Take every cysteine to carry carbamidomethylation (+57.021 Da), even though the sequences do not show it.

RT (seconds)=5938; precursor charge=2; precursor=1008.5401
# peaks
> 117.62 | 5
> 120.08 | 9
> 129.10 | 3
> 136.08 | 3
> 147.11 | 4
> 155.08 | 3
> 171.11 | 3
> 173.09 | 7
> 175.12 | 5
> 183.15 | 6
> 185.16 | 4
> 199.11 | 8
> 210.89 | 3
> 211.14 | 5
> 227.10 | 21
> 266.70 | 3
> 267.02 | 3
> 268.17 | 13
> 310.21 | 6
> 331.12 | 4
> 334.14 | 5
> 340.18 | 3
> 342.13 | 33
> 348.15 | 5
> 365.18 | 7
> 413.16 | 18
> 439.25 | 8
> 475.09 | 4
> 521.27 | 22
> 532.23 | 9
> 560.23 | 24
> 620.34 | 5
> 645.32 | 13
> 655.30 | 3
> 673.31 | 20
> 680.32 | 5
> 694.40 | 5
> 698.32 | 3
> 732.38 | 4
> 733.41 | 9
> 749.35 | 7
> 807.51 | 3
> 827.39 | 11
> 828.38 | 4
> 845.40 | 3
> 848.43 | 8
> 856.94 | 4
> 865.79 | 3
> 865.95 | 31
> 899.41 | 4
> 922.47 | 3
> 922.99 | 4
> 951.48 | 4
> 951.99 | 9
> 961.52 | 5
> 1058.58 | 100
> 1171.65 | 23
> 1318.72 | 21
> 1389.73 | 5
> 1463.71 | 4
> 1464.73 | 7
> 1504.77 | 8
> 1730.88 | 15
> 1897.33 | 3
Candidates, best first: {"ATIPEDAFLPLDLVGVW(diox)K": 0.90}
Molecular formula: C95H146N20O28
Calculated mass: 2015.0615 Da
Error: +2.0 ppm
Intensity explained: 69%
Cleavages seen: 10 of 17
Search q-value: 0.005
Measured neutral mass: 2015.066 Da
Matched peaks: 1058.58 -> y9 | 342.13 -> int PED | 865.95 -> y15++ | 560.23 -> int PEDAF | 521.27 -> y4 | 227.10 -> int PE | 1318.72 -> y11 | 673.31 -> int PEDAFL | 413.16 -> int PEDA | 1730.88 -> y15 | 268.17 -> b3-H2O | 827.39 -> b8-H2O | 120.08 -> imm. F | 439.25 -> int LPLD | 199.11 -> int PE-CO | 365.18 -> y2 | 173.09 -> b2 | 183.15 -> int IP-CO | 211.14 -> int IP | 348.15 -> y2-NH3 | 680.32 -> b7-H2O | 620.34 -> y5 | 334.14 -> int DAF | 961.52 -> y8 | 147.11 -> y1 | 856.94 -> y15-H2O++ | 340.18 -> int IPE | 129.10 -> y1-H2O | 155.08 -> b2-H2O | 845.40 -> b8

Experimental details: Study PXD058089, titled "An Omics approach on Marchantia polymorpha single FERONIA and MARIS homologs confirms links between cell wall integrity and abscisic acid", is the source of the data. Organism of origin: Marchantia polymorpha. Experimental condition: run type: fraction series; material: thallus with rhizoids; pooled conditions: Tak-1, Tak-2, Mpfer-1, Mpmri-1; extract: strong cation exchange fractionation; fraction: SCX fraction 7. The protease used was trypsin. These are HCD spectra acquired on Q Exactive Plus.